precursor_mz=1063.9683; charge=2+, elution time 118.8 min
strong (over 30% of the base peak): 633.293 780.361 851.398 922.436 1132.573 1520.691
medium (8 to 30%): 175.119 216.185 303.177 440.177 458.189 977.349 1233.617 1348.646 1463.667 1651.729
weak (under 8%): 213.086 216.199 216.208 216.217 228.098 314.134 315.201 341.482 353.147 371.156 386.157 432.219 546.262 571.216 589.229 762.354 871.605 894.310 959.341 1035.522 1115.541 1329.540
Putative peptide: ETTGSMGDDTPIAAFSNEQR (low, 50%); ETTGSMGDDTPLAAFSNEQR (low, 50%)
These differ only by I and L, which have the same mass.
Fragment ions (top candidate): {"175.12": "y1", "213.09": "b2-H2O", "303.18": "y2", "314.13": "b3-H2O", "371.16": "b4-H2O", "432.22": "y3", "458.19": "b5-H2O", "546.26": "y4", "589.23": "b6-H2O", "633.29": "y5", "762.35": "y6-H2O", "780.36": "y6", "851.40": "y7", "894.31": "b9", "922.44": "y8", "977.35": "b10-H2O", "1035.52": "y9", "1115.54": "y10-NH3", "1132.57": "y10", "1233.62": "y11", "1348.65": "y12", "1463.67": "y13", "1520.69": "y14", "1651.73": "y15"}

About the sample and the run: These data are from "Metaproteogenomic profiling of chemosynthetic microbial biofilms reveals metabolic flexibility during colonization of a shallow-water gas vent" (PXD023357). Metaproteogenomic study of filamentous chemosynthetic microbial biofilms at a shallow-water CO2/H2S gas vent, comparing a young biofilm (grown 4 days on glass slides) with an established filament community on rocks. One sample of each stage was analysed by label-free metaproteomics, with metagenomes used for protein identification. Sample details: organism: microbial mat metagenome (Epsilon- and Gammaproteobacteria); material: filamentous microbial biofilm; setting: shallow-water marine gas vent, about 3 m depth; extract: total protein, Laemmli buffer and urea, in-gel trypsin digest; method: label-free nanoLC-MS/MS, C18, Q Exactive HF, data-dependent acquisition. The protein sample was treated with trypsin for digestion.